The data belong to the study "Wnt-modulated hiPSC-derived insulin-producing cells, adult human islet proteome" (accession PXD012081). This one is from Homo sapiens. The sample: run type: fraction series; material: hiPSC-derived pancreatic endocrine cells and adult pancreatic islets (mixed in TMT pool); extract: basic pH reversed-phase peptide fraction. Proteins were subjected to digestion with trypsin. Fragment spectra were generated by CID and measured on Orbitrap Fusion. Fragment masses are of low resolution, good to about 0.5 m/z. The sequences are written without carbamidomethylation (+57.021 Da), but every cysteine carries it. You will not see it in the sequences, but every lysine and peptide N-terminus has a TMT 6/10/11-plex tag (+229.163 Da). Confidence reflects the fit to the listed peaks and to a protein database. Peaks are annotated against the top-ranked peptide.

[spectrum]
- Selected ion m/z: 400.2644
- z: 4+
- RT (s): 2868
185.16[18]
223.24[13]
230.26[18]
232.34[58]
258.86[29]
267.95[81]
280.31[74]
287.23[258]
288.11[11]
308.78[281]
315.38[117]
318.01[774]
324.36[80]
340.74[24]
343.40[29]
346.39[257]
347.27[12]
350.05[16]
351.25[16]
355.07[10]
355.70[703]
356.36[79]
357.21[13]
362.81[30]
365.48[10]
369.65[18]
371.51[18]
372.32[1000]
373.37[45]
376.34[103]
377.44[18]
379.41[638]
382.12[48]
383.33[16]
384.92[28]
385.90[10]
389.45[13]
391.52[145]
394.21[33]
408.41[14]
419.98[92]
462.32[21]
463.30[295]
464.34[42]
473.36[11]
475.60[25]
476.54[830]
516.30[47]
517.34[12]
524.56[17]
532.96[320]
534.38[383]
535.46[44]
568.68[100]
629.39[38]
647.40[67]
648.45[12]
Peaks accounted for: y(1) +K 376.34, y(2) +S 463.30, y(2)++ 232.34, y(3) +A 534.38, y(3)++ 267.95, y(4) +L 647.40, y(4)++ 324.36, b(2)++ +KH 362.81, b(3)++ +N 419.98, b(4)++ +L 476.54, b(4)+++ 318.01, b(5)++ +L 532.96, b(5)+++ 355.70, b(6)++ +A 568.68, b(6)+++ 379.41, y(3)-H2O 516.30, y(4)-H2O++ 315.38, y(1) isotope 377.44, y(2) isotope 464.34, y(3)-H2O isotope 517.34, y(3) isotope 535.46, y(4) isotope 648.45
ID: KHNLLASK
Confidence: firm, 99%
Modified residues: only the fixed ones; Formula: C64[13C]12H131N16[15N]3O17; Calculated monoisotopic mass: 1597.0284 Da; Matched intensity: 64%; Protein: Spectrin beta chain, non-erythrocytic 1 (SPTBN1, Q01082); Taxon: Homo sapiens